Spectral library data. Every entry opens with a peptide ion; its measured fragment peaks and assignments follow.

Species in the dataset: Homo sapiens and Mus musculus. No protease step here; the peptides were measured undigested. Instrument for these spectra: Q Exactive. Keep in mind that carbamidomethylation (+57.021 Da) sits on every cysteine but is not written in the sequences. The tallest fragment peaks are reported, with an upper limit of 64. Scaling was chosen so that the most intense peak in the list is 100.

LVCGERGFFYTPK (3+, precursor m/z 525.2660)
> 101.11 <3> (imm(K))
> 102.05 <3> (imm(E))
> 110.07 <3>
> 111.12 <6>
> 120.08 <12> (imm(F))
> 129.10 <19> (y1-H2O+)
> 130.09 <4> (y1-NH3+)
> 133.04 <8> (imm(C(cam)))
> 136.08 <18> (imm(Y))
> 147.11 <9> (y1+)
> 156.08 <4>
> 178.05 <10>
> 181.10 <3>
> 185.16 <67> (a2+)
> 210.03 <3>
> 213.16 <12> (b2+)
> 226.15 <13> (y2-H2O+)
> 227.14 <2> (y2-NH3+)
> 244.16 <62> (y2+)
> 309.20 <21>
> 314.62 <3>
> 326.01 <3>
> 338.13 <2>
> 345.21 <5> (y3+)
> 385.17 <3>
> 401.18 <3>
> 420.54 <3>
> 427.68 <3>
> 430.85 <2>
> 448.86 <3>
> 486.17 <3>
> 508.28 <3> (y4+)
> 601.80 <2>
> 659.80 <3>
> 672.81 <1> (y11-NH3++)
> 707.29 <4>
> 731.35 <2>
> 854.36 <9>
> 857.38 <3>
> 989.43 <7>
> 1017.41 <8>
> 1074.45 <11>
> 1075.43 <5>
> 1090.48 <11>
> 1091.46 <6>
> 1100.46 <5>
> 1101.45 <5>
> 1118.47 <20>
> 1189.52 <5>
> 1201.59 <16> (y10+)
> 1217.51 <4>
> 1343.62 <38> (y11-H2O+)
> 1361.62 <100> (y11+)
> 1460.69 <30> (y12+)
> 1583.14 <5>
Chance of being right: 99%

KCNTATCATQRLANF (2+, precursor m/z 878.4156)
> 110.07 <6>
> 129.10 <7>
> 133.04 <1> (imm(C(cam)))
> 181.11 <2>
> 209.10 <6>
> 271.12 <1> (b2-H2O+)
> 272.11 <2> (b2-NH3+)
> 275.08 <1>
> 280.13 <1> (y2+)
> 289.13 <3> (b2+)
> 304.18 <2>
> 376.13 <1> (internal-CNT)
> 565.28 <1>
> 575.26 <1> (b5+)
> 620.35 <2> (y5+)
> 646.79 <1> (b11++)
> 748.41 <1> (y6+)
> 849.46 <3> (y7+)
> 864.38 <1>
> 864.72 <1>
> 920.50 <2> (y8+)
> 1080.52 <6> (y9+)
> 1181.57 <11> (y10+)
> 1252.61 <8> (y11+)
> 1353.66 <5> (y12+)
> 1377.67 <1> (a12+)
> 1405.66 <2> (b12+)
> 1448.71 <1> (a13+)
> 1467.70 <9> (y13+)
> 1476.70 <7> (b13+)
> 1525.71 <3>
> 1573.71 <2> (b14-NH3+)
> 1590.74 <8> (b14+)
> 1608.74 <3>
> 1627.73 <8> (y14+)
> 1693.79 <3>
> 1710.80 <2>
> 1720.78 <2>
> 1737.80 <10>
> 1755.83 <100> (precursor+)
Chance of being right: 99%

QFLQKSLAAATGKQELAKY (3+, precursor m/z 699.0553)
> 101.07 <4> (a1+)
> 102.05 <3> (imm(E))
> 110.07 <4>
> 120.08 <4> (imm(F))
> 129.10 <50>
> 136.08 <4> (imm(Y))
> 176.02 <2>
> 178.05 <13>
> 200.14 <7>
> 210.02 <5>
> 230.13 <2>
> 231.11 <5>
> 234.02 <2>
> 240.13 <3>
> 242.15 <2>
> 248.14 <9> (a2+)
> 258.12 <2> (b2-H2O+)
> 260.04 <2>
> 276.13 <6> (b2+)
> 293.15 <2> (y2-NH3+)
> 310.17 <11> (y2+)
> 371.20 <2> (b3-H2O+)
> 372.19 <3> (b3-NH3+)
> 381.21 <4> (y3+)
> 389.22 <4> (b3+)
> 471.29 <2>
> 488.56 <2>
> 494.29 <3> (y4+)
> 499.26 <2> (b4-H2O+)
> 570.32 <2>
> 623.34 <2> (y5+)
> 627.35 <5> (b5-H2O+)
> 657.35 <4>
> 687.37 <5>
> 710.38 <3>
> 715.37 <2> (b6-NH3+)
> 728.39 <5> (b14-NH3++)
> 799.42 <4>
> 800.44 <2>
> 801.41 <2>
> 828.45 <3> (b7-NH3+)
> 836.46 <3>
> 849.45 <2> (b16-NH3++)
> 854.46 <3>
> 870.47 <3>
> 898.48 <3>
> 936.51 <8> (y8+)
> 1037.55 <7> (y9+)
> 1108.59 <3> (y10+)
> 1179.62 <3>
> 1179.64 <3> (y11+)
> 1250.65 <2> (y12+)
> 1450.79 <5> (y14+)
> 1503.43 <2>
> 1510.82 <2>
> 1578.87 <8> (y15+)
> 1583.83 <6> (b15-H2O+)
> 1749.95 <4>
> 1767.96 <13> (b17-H2O+)
> 1820.00 <12> (y17+)
> 1896.08 <4> (b18-H2O+)
> 1914.06 <6> (b18+)
> 2077.12 <100>
> 2121.77 <2>
Chance of being right: 99%

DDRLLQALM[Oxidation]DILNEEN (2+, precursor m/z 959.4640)
> 101.07 <23> (imm(Q))
> 110.07 <41>
> 120.08 <77>
> 126.05 <22>
> 129.10 <89>
> 133.04 <15>
> 133.06 <49> (y1+)
> 136.08 <88>
> 138.05 <29>
> 143.12 <13>
> 153.10 <14>
> 159.09 <25>
> 183.11 <13>
> 201.10 <17>
> 201.12 <31>
> 203.10 <29>
> 204.09 <19>
> 226.08 <19>
> 226.12 <24>
> 226.15 <13>
> 227.07 <17>
> 228.13 <16> (internal-LN)
> 244.09 <97> (y2-H2O+)
> 245.07 <13> (y2-NH3+)
> 259.09 <15> (internal-EE)
> 262.10 <21> (y2+)
> 263.07 <13> (internal-M[Oxidation]D)
> 334.14 <28>
> 350.14 <12>
> 357.17 <19> (internal-LNE)
> 373.13 <44> (y3-H2O+)
> 376.15 <20> (internal-LM[Oxidation]D)
> 421.21 <13>
> 447.19 <12> (internal-ALM[Oxidation]D)
> 486.22 <14> (internal-LNEE)
> 500.25 <17> (b4+)
> 505.18 <14> (y4+)
> 594.29 <16> (b10++)
> 613.33 <41> (b5+)
> 618.27 <18> (y5+)
> 741.39 <79> (b6+)
> 812.43 <38> (b7+)
> 860.45 <17>
> 897.50 <14>
> 925.51 <60> (b8+)
> 945.48 <14>
> 953.42 <13>
> 1072.55 <34> (b9+)
> 1073.54 <15>
> 1080.88 <13>
> 1082.18 <14>
> 1123.56 <52>
> 1151.85 <15>
> 1187.56 <90> (b10+)
> 1188.55 <29>
> 1236.63 <16>
> 1300.64 <100> (b11+)
> 1349.72 <29>
> 1385.70 <19>
> 1413.74 <59> (b12+)
> 1464.78 <16>
> 1527.75 <38>
> 1656.78 <19>
> 1656.82 <60> (b14+)
Chance of being right: 99%

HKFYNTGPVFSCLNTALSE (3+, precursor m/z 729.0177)
> 102.06 <10> (imm(E))
> 110.07 <35> (imm(H))
> 120.08 <20> (imm(F))
> 129.10 <35>
> 130.05 <25> (y1-H2O+)
> 133.04 <9> (imm(C(cam)))
> 136.08 <25> (imm(Y))
> 147.08 <13>
> 148.06 <55> (y1+)
> 169.13 <15> (internal-PV-CO)
> 173.13 <6> (internal-LS-CO)
> 189.09 <6>
> 197.13 <9> (internal-PV)
> 198.09 <9> (internal-NT-H2O)
> 201.12 <22> (internal-LS)
> 216.10 <8> (internal-NT)
> 217.08 <21> (y2-H2O+)
> 218.11 <6>
> 226.15 <8>
> 235.09 <100> (y2+)
> 266.16 <6> (b2+)
> 348.18 <9> (y3+)
> 690.33 <6> (b5+)
> 773.38 <7> (b6-H2O+)
> 791.38 <7> (b6+)
> 830.39 <8> (b7-H2O+)
> 844.42 <6>
> 848.40 <20> (b7+)
> 901.43 <7>
> 902.43 <8>
> 928.43 <7> (b8-NH3+)
> 945.46 <9> (b8+)
> 1016.51 <6>
> 1016.53 <8> (a9+)
> 1027.50 <14> (b9-NH3+)
> 1044.53 <33> (b9+)
> 1174.57 <10> (b10-NH3+)
> 1191.59 <23> (b10+)
> 1195.56 <7>
> 1204.60 <6>
> 1260.62 <8> (b11-H2O+)
> 1272.63 <6>
> 1278.62 <11> (b11+)
> 1329.63 <9>
> 1347.65 <13>
> 1410.64 <8>
> 1420.63 <13>
> 1438.65 <16> (b12+)
> 1456.69 <10>
> 1457.69 <12>
> 1523.72 <8>
> 1551.73 <29> (b13+)
> 1605.78 <7>
> 1616.83 <10>
> 1665.77 <23> (b14+)
> 1705.80 <8>
> 1748.81 <89> (b15-H2O+)
> 1766.83 <44> (b15+)
> 1792.85 <8>
> 1809.85 <11>
> 1819.85 <24> (b16-H2O+)
> 1837.86 <29> (b16+)
> 1906.91 <12>
> 1950.93 <13>
Chance of being right: 99%